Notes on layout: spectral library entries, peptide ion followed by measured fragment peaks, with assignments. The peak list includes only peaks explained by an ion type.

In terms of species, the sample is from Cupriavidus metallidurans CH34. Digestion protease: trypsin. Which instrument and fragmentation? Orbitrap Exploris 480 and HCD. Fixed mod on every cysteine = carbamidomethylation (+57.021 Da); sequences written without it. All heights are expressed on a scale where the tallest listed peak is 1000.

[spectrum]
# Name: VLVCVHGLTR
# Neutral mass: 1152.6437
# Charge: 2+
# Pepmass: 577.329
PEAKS
133.043|76 = imm C(cam)
143.118|22 = internal GL-CO
158.092|24 = y1-NH3
171.114|17 = internal GL
175.119|154 = y1
185.165|914 = a2
195.088|14 = internal HG
213.160|876 = b2
232.111|114 = internal VC-CO
237.134|23 = internal VH
259.142|17 = y2-NH3
260.106|169 = internal VC
276.166|57 = y2
292.169|208 = y5++
308.170|25 = internal HGL
312.229|84 = b3
341.703|45 = y6++
359.173|75 = internal VCV
373.191|75 = internal LVC
389.250|38 = y3
397.165|61 = internal CVH
412.711|25 = y7-H2O++
413.206|39 = y7-NH3++
421.718|310 = y7++
429.248|22 = y4-NH3
446.272|378 = y4
471.252|336 = y8++
496.235|20 = internal VCVH
527.794|142 = y9++
566.302|64 = y5-NH3
583.330|707 = y5
665.369|15 = y6-NH3
682.400|411 = y6
825.408|48 = y7-NH3
842.429|1000 = y7
924.478|50 = y8-NH3
941.497|853 = y8
1054.578|99 = y9
Chance of being right: 0.99

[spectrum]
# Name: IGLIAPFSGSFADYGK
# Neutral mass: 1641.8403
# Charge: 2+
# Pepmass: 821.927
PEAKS
157.133|64 = internal IA-CO
169.097|75 = internal AP
171.112|285 = b2
185.128|129 = internal IA
199.181|149 = internal LI-CO
204.135|113 = y2
217.133|181 = internal PF-CO
227.176|106 = internal LI
245.129|148 = internal PF
256.202|48 = a3
284.196|913 = b3
316.166|45 = internal APF
332.161|100 = internal PFS
355.234|628 = internal GLIA
367.197|168 = y3
389.183|51 = internal PFSG
476.216|31 = internal PFSGS
482.225|129 = y4
553.258|150 = y5
588.264|130 = y11++
623.281|38 = internal PFSGSF
623.793|31 = y12++
700.326|134 = y6
787.360|97 = y7
844.379|186 = y8
913.411|41 = y9-H2O
931.415|280 = y9
1078.480|191 = y10
1157.528|77 = y11-H2O
1158.513|65 = y11-NH3
1175.536|1000 = y11
1228.559|35 = y12-H2O
1246.568|417 = y12
1359.679|30 = y13
Chance of being right: 0.99

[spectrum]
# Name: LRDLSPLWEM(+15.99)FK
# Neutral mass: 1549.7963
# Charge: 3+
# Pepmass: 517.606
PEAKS
159.092|498 = imm W
185.093|119 = internal SP
201.124|120 = internal LS
294.179|114 = y2
316.131|74 = internal WE
341.697|178 = b6++
377.218|123 = y3-CH4SO
385.220|111 = b3
441.216|153 = y3
498.305|154 = b4
506.259|145 = y4-CH4SO
527.258|79 = y8++
557.343|248 = a5
567.324|599 = b5-H2O
570.252|167 = y4
585.335|1000 = b5
692.341|314 = y5-CH4SO
756.341|347 = y5
767.475|169 = a7
795.474|173 = b7
869.436|74 = y6
Chance of being right: 0.99